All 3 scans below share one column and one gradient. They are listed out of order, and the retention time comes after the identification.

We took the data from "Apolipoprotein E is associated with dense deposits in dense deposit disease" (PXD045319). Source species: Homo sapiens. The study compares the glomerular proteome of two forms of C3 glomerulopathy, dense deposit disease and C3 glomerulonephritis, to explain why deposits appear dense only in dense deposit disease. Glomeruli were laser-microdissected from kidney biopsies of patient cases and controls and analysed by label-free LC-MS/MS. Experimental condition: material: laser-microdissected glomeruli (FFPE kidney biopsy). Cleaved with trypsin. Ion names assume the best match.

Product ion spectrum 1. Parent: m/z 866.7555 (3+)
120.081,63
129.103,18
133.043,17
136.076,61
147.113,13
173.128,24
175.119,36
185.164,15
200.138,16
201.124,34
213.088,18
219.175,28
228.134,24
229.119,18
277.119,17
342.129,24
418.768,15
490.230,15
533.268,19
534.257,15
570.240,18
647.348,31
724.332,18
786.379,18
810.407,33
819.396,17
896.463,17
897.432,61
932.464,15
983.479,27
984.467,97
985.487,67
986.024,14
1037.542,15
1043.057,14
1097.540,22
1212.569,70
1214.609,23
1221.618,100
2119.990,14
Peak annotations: 175.119: y1, 534.257: y4, 647.348: y5, 810.407: y6, 897.432: y7, 984.467: y8, 1097.540: y9, 1212.569: y10, 277.119: b2, 490.230: b4, 819.396: b7, 932.464: b8, 173.128: internal IS-CO, 200.138: internal NI-CO, 201.124: internal IS, 213.088: internal PD, 228.134: internal NI, 229.119: internal EV, 342.129: internal PDE, 570.240: internal PDEID, 120.081: Imm-F, 136.076: Imm-Y
Candidate peptides:
1) FEVNISELPDEIDISSYIEQ(deam)TR (90%)
Retention time: 82.1 min

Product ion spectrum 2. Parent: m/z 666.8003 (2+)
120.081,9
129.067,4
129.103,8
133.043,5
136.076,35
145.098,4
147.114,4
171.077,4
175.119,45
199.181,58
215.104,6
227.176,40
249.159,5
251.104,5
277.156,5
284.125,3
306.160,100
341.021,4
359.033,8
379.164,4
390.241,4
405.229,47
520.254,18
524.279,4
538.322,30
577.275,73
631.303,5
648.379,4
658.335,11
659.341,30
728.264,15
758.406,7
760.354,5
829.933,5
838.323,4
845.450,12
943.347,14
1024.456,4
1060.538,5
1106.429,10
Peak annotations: 175.119: y1, 306.160: y2, 405.229: y3, 520.254: y4, 577.275: y5, 728.264: y6, 943.347: y8, 1106.429: y9, 227.176: b2, 390.241: b3, 838.323: y7-H2O, 199.181: a2, 215.104: internal DV, 249.159: internal LY-CO, 251.104: internal YS, 277.156: internal LY, 379.164: internal YSQ, 136.076: Imm-Y
Candidate peptides:
1) ILYSQC(triox)GDVMR (90%)
Retention time: 34.1 min

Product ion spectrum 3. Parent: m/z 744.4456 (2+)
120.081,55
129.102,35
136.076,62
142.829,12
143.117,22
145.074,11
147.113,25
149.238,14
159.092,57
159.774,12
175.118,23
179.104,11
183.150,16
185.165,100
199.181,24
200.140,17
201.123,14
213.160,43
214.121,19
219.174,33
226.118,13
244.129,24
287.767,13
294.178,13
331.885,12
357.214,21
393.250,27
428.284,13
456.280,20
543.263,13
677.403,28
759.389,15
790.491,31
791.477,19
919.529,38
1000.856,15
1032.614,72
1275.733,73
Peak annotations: 147.113: y1, 294.178: y2, 393.250: y3, 677.403: y6, 790.491: y7, 919.529: y8, 1032.614: y9, 1275.733: y12, 213.160: b2, 357.214: b4, 456.280: b5, 129.102: y1-H2O, 185.165: a2, 201.123: internal IS, 226.118: internal SGV-H2O, 244.129: internal SGV, 120.081: Imm-F
Candidate peptides:
1) VISGVLQ(deam)LGNIVFK (95%)
Retention time: 78.5 min